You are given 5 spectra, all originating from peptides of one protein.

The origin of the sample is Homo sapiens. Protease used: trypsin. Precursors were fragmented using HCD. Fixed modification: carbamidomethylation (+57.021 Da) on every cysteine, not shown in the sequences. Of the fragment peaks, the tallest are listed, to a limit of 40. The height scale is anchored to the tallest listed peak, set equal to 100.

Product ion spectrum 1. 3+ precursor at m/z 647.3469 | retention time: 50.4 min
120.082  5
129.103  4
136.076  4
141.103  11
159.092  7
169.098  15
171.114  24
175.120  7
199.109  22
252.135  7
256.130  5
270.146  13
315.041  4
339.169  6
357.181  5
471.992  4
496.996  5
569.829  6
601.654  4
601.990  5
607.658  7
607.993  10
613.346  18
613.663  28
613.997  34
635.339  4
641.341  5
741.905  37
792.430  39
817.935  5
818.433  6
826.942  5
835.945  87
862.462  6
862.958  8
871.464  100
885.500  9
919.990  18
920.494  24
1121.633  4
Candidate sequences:
#1 TPASTWASPRPLLNWSR (almost certain)
Annotation: 141.103 -> int PA-CO, 159.092 -> imm W, 169.098 -> int PA, 171.114 -> a2, 175.120 -> y1, 199.109 -> b2, 252.135 -> b3-H2O, 256.130 -> int PAS, 270.146 -> b3, 339.169 -> b4-H2O, 357.181 -> b4, 569.829 -> y9^2, 613.346 -> y10^2, 613.663 -> y16^3, 613.997 -> y16^3 iso1, 641.341 -> precursor-H2O^3, 741.905 -> y12^2, 792.430 -> y13^2, 826.942 -> y14-H2O^2, 835.945 -> y14^2, 862.462 -> y15-H2O^2, 862.958 -> y15-NH3^2, 871.464 -> y15^2, 885.500 -> y7, 919.990 -> y16^2, 920.494 -> y16^2 iso1, 1121.633 -> y9-NH3

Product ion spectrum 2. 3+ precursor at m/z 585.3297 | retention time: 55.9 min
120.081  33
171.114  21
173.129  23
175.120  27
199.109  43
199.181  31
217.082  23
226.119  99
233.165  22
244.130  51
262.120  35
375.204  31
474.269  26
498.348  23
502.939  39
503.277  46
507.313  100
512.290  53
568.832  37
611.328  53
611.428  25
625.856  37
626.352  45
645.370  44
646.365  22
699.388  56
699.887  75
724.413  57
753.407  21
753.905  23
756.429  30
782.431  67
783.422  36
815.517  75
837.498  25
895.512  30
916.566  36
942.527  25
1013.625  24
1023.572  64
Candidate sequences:
#1 GSVLFNIGALHTQIGAR (almost certain)
Annotation: 120.081 -> imm F, 175.120 -> y1, 226.119 -> b3-H2O, 244.130 -> b3, 375.204 -> int LFN, 512.290 -> y10^2, 568.832 -> y11^2, 625.856 -> y12^2, 626.352 -> y12^2 iso1, 645.370 -> y6, 699.388 -> y13^2, 699.887 -> y13^2 iso1, 782.431 -> y7, 895.512 -> y8, 1023.572 -> y10

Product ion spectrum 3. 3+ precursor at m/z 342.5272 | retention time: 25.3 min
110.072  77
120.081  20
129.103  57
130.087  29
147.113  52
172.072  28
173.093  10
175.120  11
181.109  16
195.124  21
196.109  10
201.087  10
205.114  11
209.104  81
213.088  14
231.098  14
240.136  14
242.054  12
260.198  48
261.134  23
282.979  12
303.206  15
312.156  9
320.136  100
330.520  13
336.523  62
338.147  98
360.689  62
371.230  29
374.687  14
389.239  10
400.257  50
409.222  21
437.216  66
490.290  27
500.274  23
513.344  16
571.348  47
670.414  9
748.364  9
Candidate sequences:
#1 HAEVVTELK (almost certain)
Annotation: 110.072 -> imm H, 129.103 -> y1-H2O, 130.087 -> y1-NH3, 147.113 -> y1, 173.093 -> int AE-CO, 181.109 -> a2, 195.124 -> y3^2, 201.087 -> int AE, 209.104 -> b2, 213.088 -> int TE-H2O, 231.098 -> int TE, 260.198 -> y2, 320.136 -> b3-H2O, 336.523 -> precursor-H2O^3, 338.147 -> b3, 371.230 -> y3-H2O, 374.687 -> b7-H2O^2, 389.239 -> y3, 409.222 -> a4, 437.216 -> b4, 490.290 -> y4, 571.348 -> y5-H2O, 670.414 -> y6-H2O, 748.364 -> b7-H2O

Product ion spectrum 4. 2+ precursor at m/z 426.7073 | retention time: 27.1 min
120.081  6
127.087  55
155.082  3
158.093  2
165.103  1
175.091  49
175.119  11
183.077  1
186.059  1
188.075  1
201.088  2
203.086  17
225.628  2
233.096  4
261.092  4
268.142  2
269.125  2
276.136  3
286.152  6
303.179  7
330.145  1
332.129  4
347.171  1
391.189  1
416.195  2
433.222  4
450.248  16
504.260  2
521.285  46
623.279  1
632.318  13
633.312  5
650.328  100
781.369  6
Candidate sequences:
#1 AMEAFQR (almost certain)
Annotation: 120.081 -> imm F, 158.093 -> y1-NH3, 175.091 -> a2, 175.119 -> y1, 183.077 -> int EA-H2O, 201.088 -> int EA, 203.086 -> b2, 233.096 -> int ME-CO, 261.092 -> int ME, 276.136 -> int FQ, 286.152 -> y2-NH3, 303.179 -> y2, 332.129 -> b3, 347.171 -> int AFQ, 391.189 -> y6^2, 433.222 -> y3-NH3, 450.248 -> y3, 504.260 -> y4-NH3, 521.285 -> y4, 632.318 -> y5-H2O, 650.328 -> y5, 781.369 -> y6

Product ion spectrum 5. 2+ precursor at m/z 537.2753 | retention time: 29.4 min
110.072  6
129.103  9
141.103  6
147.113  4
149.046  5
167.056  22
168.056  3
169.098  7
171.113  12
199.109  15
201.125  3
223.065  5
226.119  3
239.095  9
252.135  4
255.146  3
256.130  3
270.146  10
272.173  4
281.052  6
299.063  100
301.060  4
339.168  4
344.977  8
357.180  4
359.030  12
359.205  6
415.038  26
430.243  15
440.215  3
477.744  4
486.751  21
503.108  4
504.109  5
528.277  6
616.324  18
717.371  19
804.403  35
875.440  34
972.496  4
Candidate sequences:
#1 TPASTWASPR (almost certain)
Annotation: 141.103 -> int PA-CO, 169.098 -> int PA, 171.113 -> a2, 199.109 -> b2, 252.135 -> b3-H2O, 255.146 -> y2-NH3, 256.130 -> int PAS, 270.146 -> b3, 272.173 -> y2, 339.168 -> b4-H2O, 357.180 -> b4, 359.205 -> y3, 430.243 -> y4, 440.215 -> b5-H2O, 477.744 -> y9-H2O^2, 486.751 -> y9^2, 616.324 -> y5, 717.371 -> y6, 804.403 -> y7, 875.440 -> y8, 972.496 -> y9

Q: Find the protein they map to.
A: Rhophilin-1 (RHPN1, Q8TCX5).

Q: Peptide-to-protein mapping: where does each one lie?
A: GSVLFNIGALHTQIGAR (214-230), AMEAFQR (242-248), HAEVVTELK (568-576), TPASTWASPR (623-632), TPASTWASPRPLLNWSR (623-639).

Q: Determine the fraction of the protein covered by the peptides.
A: Coverage by residue: 50 of 670 (7%).